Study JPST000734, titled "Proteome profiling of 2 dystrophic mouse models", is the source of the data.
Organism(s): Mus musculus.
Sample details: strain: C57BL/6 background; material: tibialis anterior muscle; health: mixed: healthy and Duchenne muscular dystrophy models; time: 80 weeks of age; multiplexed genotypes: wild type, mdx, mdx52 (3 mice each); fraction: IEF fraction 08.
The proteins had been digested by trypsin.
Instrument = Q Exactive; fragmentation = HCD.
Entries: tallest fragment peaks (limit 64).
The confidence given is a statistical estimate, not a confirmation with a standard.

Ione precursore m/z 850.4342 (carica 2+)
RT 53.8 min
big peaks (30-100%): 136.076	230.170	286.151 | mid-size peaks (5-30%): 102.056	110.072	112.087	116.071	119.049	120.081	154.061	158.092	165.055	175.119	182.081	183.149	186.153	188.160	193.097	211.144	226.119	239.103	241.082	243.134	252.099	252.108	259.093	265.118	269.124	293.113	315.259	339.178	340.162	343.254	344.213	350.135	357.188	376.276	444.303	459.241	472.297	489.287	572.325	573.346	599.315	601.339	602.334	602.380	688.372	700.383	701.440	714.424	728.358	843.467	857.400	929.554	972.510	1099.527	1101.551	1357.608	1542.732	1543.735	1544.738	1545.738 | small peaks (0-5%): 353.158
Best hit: (+229.16)-IEELEEEIEAE(-18.01)R (45%) or (+229.16)-IEELEEELEAE(-18.01)R (45%)
The sequence fits with Ile and with Leu.
Precursor neutral mass: 1698.854 Da
Peak labels for the first candidate: 230.170 -> whole tag | 286.151 -> y2 | 357.188 -> y3 | 315.259 -> a1 | 601.339 -> b3 | 343.254 -> b1 | 472.297 -> b2 | 1101.551 -> b7 | 340.162 -> y3-NH3 | 843.467 -> b5 | 175.119 -> y1 | 599.315 -> y5 | 972.510 -> b6 | 714.424 -> b4 | 269.124 -> y2-NH3 | 102.056 -> immonium E | 728.358 -> y6 | 573.346 -> a3 | 339.178 -> y3-H2O | 857.400 -> y7 | 1099.527 -> y9 | 444.303 -> a2 | 112.087 -> immonium R-NH3 | 158.092 -> y1-NH3 | 1357.608 -> y11